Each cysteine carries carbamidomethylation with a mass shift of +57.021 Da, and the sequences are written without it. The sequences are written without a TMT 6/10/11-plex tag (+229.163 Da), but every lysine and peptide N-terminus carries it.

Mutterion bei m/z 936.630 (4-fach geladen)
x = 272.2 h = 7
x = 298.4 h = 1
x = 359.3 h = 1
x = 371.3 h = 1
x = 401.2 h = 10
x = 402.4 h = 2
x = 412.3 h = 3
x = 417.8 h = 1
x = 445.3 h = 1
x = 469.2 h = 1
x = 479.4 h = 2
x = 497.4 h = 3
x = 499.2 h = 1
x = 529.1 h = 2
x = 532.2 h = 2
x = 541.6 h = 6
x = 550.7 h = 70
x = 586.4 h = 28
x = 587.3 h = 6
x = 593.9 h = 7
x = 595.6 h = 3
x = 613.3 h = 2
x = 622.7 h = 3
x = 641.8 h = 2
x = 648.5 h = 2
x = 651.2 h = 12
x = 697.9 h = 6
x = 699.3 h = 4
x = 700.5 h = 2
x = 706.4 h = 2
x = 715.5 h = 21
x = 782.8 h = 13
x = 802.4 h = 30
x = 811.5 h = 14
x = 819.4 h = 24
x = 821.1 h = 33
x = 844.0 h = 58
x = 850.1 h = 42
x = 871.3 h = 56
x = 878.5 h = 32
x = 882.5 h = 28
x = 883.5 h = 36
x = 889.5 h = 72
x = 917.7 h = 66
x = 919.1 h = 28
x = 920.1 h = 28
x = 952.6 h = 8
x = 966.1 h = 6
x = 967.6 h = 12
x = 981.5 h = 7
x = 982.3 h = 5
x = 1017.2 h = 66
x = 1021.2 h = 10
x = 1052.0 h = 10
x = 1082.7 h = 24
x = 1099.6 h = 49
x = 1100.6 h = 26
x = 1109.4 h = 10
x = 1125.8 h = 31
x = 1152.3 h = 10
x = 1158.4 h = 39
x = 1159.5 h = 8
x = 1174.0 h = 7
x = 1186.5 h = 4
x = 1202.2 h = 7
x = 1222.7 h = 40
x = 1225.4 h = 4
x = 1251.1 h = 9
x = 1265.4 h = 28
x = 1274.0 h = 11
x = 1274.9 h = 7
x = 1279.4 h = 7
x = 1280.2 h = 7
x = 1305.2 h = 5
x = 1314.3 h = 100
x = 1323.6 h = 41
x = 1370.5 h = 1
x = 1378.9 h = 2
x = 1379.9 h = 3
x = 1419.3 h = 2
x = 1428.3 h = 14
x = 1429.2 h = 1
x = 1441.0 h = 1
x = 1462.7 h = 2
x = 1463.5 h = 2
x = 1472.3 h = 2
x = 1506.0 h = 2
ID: ES[Phospho]ES[Phospho]ALM[Oxidation]EDRDESEVSDEGGSPISSEGQEPR
How sure: very weak, 30%
Could also be: ES[Phospho]ESALM[Oxidation]EDRDESEVS[Phospho]DEGGSPISSEGQEPR [very weak, 15%]; ESESALM[Oxidation]EDRDES[Phospho]EVS[Phospho]DEGGSPISSEGQEPR [very weak, 15%]; ES[Phospho]ESALM[Oxidation]EDRDES[Phospho]EVSDEGGSPISSEGQEPR [very weak, 10%]; something else [very weak, 30%]
The site of the modification is ambiguous.
Neutral mass: 3742.491 Da
Marked peaks (top candidate):
y_2 272.2
y_3 401.2
y_3 13C 402.4
y_10++ 550.7
y_5 586.4
y_5 13C 587.3
y_11++ 593.9
y_13++ 651.2
y_6 or y_14++ 715.5
y_7 802.4
y_8 889.5
y_10 1099.6
b_17-H3PO4++ 1109.4
b_17++ 1158.4
y_11 1186.5
b_19-H3PO4++ 1202.2
b_18++ 1222.7
b_19++ 1251.1
b_21-H3PO4++ 1274.0
b_20++ 1279.4
b_23-H2O++ 1419.3
b_23++ 1428.3
b_24-H2O++ 1462.7

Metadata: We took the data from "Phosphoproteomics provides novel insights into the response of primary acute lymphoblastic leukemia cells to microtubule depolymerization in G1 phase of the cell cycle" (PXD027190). Organism of origin: Homo sapiens. Sample details: strain: ALL-5 primary acute lymphoblastic leukemia cells; material: cells (G1 phase, elutriated); health: acute lymphoblastic leukemia; medium: Iscove's Modified Dulbecco's Medium with supplements; extract: phosphopeptide enriched (TiO2 and Fe-NTA). The protein sample was treated with trypsin for digestion. The spectra were recorded on Orbitrap Fusion Lumos. Fragments were measured at unit resolution, so match them within 0.5 m/z.